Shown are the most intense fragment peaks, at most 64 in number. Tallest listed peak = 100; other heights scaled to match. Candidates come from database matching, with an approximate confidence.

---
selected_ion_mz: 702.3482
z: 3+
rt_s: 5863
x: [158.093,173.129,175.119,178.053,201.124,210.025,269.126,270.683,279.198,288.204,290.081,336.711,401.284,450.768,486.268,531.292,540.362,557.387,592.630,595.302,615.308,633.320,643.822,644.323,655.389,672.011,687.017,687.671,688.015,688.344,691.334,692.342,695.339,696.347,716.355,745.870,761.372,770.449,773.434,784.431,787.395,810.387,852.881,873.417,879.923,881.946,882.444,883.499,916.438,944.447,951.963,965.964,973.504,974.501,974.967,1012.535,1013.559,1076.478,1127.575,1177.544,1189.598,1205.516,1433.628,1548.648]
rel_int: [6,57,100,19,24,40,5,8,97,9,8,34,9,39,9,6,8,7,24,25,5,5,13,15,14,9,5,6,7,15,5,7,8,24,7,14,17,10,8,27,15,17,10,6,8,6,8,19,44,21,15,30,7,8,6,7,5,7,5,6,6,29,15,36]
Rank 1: SLERETAEC(cam)EVEDRLLR (firm, 99%)
PTMs: carbamidomethylation on C9
Theoretical neutral mass: 2104.0219 Da
Mass error: +0.4 ppm
Backbone bonds with an ion: 14 of 16
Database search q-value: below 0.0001
Source protein: Uncharacterized protein (LtaPh_3549900, A0A640KU21)
Organism: Leishmania tarentolae
Precursor neutral mass: 2104.023 Da
What each peak is:
m/z 175.119: y1
m/z 279.198: y4^2+
m/z 173.129: a2
m/z 916.438: b8
m/z 450.768: y7^2+
m/z 1548.648: b13
m/z 336.711: y5^2+
m/z 965.964: b16^2+
m/z 1205.516: b10
m/z 784.431: y6-17
m/z 595.302: y9^2+
m/z 696.347: precursor-18^3+
m/z 201.124: b2
m/z 592.630: y14^3+
m/z 944.447: y15-17^2+
m/z 883.499: y7-17
m/z 810.387: y13^2+
m/z 1433.628: b12
m/z 787.395: b7
m/z 745.870: y12^2+
m/z 655.389: y5-17
m/z 852.881: b14^2+
m/z 288.204: y2
m/z 486.268: b4
m/z 401.284: y3
m/z 290.081: int. EC(cam)
m/z 540.362: y4-17
m/z 879.923: y14-17^2+
m/z 270.683: y4-17^2+
m/z 695.339: y11^2+
m/z 1012.535: y8-17
m/z 557.387: y4
m/z 1076.478: b9
m/z 716.355: b6
m/z 1189.598: y9
m/z 158.093: y1-17
m/z 615.308: b5

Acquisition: Species listed for the study: Leishmania tarentolae and Trypanosoma cruzi cruzi. The digestion used trypsin. Instrument: Q Exactive; fragmentation: HCD.